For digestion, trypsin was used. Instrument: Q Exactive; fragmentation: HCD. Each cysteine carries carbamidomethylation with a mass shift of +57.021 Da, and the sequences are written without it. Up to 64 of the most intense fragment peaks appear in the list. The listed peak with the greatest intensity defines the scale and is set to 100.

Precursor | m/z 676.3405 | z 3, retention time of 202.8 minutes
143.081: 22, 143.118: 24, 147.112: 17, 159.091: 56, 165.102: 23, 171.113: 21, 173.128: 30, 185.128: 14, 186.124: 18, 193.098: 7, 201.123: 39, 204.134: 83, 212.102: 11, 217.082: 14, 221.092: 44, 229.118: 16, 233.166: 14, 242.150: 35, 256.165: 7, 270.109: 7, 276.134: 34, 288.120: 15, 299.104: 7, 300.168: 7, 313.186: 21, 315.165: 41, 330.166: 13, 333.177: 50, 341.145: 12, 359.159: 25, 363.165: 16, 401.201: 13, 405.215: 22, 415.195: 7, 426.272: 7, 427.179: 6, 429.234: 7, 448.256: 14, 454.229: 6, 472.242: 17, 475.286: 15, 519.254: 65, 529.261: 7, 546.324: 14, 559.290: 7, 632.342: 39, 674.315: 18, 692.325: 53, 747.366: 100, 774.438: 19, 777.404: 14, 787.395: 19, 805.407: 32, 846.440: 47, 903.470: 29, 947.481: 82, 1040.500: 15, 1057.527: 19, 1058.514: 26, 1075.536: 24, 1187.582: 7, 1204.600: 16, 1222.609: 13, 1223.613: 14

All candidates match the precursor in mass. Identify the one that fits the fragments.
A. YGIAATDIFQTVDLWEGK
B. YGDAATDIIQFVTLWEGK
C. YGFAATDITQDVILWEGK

Option A: YGIAATDIFQTVDLWEGK.

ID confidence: confident
Fragment assignments: 143.08 = internal-AA, 143.12 = internal-GI-CO, 147.11 = y1+, 159.09 = imm W, 171.11 = internal-GI, 173.13 = internal-TV-CO, 185.13 = internal-IA, 186.12 = y2-H2O+, 193.10 = a2+, 201.12 = internal-TV, 204.13 = y2+, 217.08 = internal-TD, 221.09 = b2+, 229.12 = internal-DI, 242.15 = internal-GIA, 256.17 = internal-IAA, 270.11 = internal-ATD-H2O, 276.13 = internal-FQ, 288.12 = internal-ATD, 300.17 = internal-LW, 313.19 = internal-GIAA, 315.17 = y3-H2O+, 330.17 = internal-TDI, 333.18 = y3+, 401.20 = internal-ATDI, 405.22 = b4+, 415.20 = internal-DLW, 429.23 = internal-TVDL, 519.25 = y4+, 559.29 = b6-H2O+, 632.34 = y5+, 674.32 = b7-H2O+, 692.33 = b7+, 747.37 = y6+, 787.40 = b8-H2O+, 805.41 = b8+, 846.44 = y7+, 947.48 = y8+, 1057.53 = y9-H2O+, 1058.51 = y9-NH3+, 1075.54 = y9+, 1204.60 = y10-H2O+, 1222.61 = y10+, 1223.61 = y10+ 13C